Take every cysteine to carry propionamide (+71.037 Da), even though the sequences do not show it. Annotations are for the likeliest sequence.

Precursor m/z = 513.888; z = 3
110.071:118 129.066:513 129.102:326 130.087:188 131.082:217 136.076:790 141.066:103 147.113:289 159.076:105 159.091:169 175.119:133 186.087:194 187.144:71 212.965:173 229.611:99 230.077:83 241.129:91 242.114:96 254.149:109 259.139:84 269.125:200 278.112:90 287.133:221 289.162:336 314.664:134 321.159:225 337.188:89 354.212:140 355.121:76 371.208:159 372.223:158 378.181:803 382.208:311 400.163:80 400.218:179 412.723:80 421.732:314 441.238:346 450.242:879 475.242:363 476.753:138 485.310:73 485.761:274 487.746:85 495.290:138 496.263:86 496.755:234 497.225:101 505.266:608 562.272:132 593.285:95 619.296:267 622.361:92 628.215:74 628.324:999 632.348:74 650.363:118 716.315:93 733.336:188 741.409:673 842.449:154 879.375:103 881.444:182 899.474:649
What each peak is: 175.119 (y1); 289.162 (y3); 475.242 (y4); 562.272 (y5); 619.296 (y6); 733.336 (y7); 229.611 (y4-NH3++); 716.315 (y7-NH3); 879.375 (y8-NH3); 355.121 (b3-H2O); 136.076 (immonium Y); 159.091 (immonium W)
Best hit: EENDGVYNGSWGGR - high
Modified residues: none
Theoretical neutral mass: 1538.6386 Da
Explained intensity: 19%
Taxon: Bos taurus
Observed mass: 1538.642 Da
Order not shown by the fragments: E1-Y7

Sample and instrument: Source organism: Bos taurus. Sample conditions: strain: German Holstein; material: kidney cortex and medulla; medium: total mixed ration, 15% crude protein. Proteins were digested with trypsin. The instrument was Q Exactive HF.